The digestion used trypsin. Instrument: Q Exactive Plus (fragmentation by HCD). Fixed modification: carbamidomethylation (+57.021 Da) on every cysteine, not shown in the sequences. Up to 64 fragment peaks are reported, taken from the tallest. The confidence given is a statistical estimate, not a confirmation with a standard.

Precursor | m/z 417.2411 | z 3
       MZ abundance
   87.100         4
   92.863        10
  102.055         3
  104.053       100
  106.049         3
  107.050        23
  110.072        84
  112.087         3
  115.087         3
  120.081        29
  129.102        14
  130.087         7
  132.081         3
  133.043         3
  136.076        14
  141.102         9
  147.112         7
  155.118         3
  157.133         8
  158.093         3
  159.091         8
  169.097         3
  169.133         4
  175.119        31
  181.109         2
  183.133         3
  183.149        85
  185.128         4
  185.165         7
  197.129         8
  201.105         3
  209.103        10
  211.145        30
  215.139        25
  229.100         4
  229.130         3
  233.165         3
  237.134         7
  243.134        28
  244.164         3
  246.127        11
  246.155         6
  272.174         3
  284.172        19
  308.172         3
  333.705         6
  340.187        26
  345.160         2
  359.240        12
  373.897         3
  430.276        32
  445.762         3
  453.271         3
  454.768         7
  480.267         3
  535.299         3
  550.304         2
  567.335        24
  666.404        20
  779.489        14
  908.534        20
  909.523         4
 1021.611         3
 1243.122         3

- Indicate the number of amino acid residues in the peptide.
  A total of 11 residues.

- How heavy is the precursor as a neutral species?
  1248.701 Da. Working: subtract the proton mass 1.00728 from the m/z, then multiply by 3.

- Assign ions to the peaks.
    175.119 y1+ +R
  246.155 y2+ +A
  359.240 y3+ +L
  430.276 y4+ +A
  567.335 y5+ +H
  284.172 y5++
  666.404 y6+ +V
  333.705 y6++
  779.489 y7+ +I
  908.534 y8+ +E
  454.768 y8++
  1021.611 y9+ +I
  229.100 b2+ +MP
  158.093 y1-NH3+
  229.130 y2-NH3+
  550.304 y5-NH3+
  445.762 y8-H2O++
  201.105 a2+
  157.133 int. AL-CO
  181.109 int. HA-CO
  183.149 int. PI-CO
  185.128 int. AL
  209.103 int. HA
  211.145 int. PI
  215.139 int. IE-CO
  237.134 int. VH
  243.134 int. IE
  308.172 int. VHA
  340.187 int. PIE
  453.271 int. PIEI
  102.055 imm E
  104.053 imm M
  110.072 imm H
  112.087 imm R-NH3

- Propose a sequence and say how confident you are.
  {"MPIEIVHALAR": "very strong"}

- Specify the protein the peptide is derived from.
  Fumarate hydratase class II (fumC, A0ABX6ELF4, Methylocystis rosea), residues 41 to 51.

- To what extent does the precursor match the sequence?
  Expected m/z 417.2410; deviation +0.2 ppm.

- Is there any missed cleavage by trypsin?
  Count: 0.